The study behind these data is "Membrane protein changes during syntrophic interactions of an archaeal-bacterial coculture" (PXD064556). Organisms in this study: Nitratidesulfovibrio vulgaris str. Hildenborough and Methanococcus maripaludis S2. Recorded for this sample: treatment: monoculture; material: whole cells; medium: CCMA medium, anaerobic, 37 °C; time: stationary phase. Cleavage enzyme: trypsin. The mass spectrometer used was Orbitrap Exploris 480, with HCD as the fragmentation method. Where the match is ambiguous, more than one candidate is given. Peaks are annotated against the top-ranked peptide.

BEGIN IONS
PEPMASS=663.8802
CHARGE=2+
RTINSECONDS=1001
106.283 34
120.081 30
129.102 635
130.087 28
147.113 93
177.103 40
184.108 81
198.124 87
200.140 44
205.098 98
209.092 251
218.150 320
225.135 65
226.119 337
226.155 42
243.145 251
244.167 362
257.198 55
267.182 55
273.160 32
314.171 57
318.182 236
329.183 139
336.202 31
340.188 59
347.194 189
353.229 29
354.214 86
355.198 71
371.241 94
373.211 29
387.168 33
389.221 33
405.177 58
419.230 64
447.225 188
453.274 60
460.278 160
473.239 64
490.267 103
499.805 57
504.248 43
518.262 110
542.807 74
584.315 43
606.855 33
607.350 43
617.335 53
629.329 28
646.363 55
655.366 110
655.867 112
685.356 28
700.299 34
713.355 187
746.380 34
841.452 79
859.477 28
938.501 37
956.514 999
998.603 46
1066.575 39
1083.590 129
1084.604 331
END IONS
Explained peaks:
147.11 → y1
244.17 → y2
373.21 → y3
504.25 → y4
617.34 → y5
746.38 → y6
956.51 → y8
1084.60 → y9
542.81 → y9 2+
606.86 → y10 2+
243.15 → b2
371.24 → b3
1083.59 → b9
129.10 → y1-H2O
130.09 → y1-NH3
226.16 → y2-H2O
355.20 → y3-H2O
841.45 → y7-H2O
938.50 → y8-H2O
225.14 → b2-H2O
226.12 → b2-NH3
353.23 → b3-H2O
354.21 → b3-NH3
655.37 → parent-NH3 2+
257.20 → int KK
340.19 → int PLE
453.27 → int PLEL
584.32 → int PLELM
713.36 → int PLELME
655.87 → parent-NH3 2+ 13C
Matches:
  NKKPLELMEPK [0.99]
Molecular formula: C59H103N15O17S | Theoretical neutral mass: 1325.7377 Da | Precursor mass error: +6.1 ppm | Matched intensity: 61% | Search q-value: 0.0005 | Species: Methanococcus maripaludis | Neutral mass: 1325.746 Da | Cleavage: one end was not made by the enzyme | Order not shown by the fragments: P4-L5